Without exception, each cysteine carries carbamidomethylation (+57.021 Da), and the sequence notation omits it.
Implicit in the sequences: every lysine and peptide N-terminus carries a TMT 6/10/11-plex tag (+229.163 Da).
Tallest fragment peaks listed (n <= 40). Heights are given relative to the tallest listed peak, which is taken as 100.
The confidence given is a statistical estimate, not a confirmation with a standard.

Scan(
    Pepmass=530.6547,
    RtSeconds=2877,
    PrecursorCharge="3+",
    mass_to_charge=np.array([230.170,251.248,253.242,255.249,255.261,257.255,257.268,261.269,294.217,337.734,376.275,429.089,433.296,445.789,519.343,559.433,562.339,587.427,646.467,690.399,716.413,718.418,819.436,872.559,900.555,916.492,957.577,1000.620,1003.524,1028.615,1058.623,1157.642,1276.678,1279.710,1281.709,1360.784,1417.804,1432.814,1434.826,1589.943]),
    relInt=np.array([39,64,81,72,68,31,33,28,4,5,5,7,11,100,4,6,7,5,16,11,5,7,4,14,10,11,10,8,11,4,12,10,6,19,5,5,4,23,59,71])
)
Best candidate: KSPEGAEGK
P(correct): 0.90
Runners-up: none
Monoisotopic mass: 1588.9393 Da | Precursor error: +1.9 ppm | Backbone bonds with an ion: 8 of 8 | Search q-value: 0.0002 | Protein: High mobility group nucleosome-binding domain-containing protein 3 (A0A3Q2E618) | Residues: 5-13 | Neutral mass: 1588.942 Da | Order taken from the database: none
Interpreted peaks: tag ion at 230.170, b1^2+ at 294.217, b2^2+ at 337.734, y1 at 376.275, y2 at 433.296, a1 at 559.433, y3 at 562.339, b1 at 587.427, a2 at 646.467, y5 at 690.399, y6 at 819.436, a4 at 872.559, b4 at 900.555, y7 at 916.492, b5 at 957.577, a6 at 1000.620, y8 at 1003.524, b6 at 1028.615, parent at 1589.943

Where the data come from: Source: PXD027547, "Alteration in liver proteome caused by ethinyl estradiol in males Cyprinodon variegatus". The biological source of the sample is Cyprinodon variegatus. Experimental condition: run type: fraction series; material: liver; sex: male; TMT mix: 5 ethinyl estradiol 100 ng/L pools and 5 solvent control (DMSO) pools; time: 7 days exposure. Protein cleavage by trypsin. Instrument | LTQ Orbitrap Elite.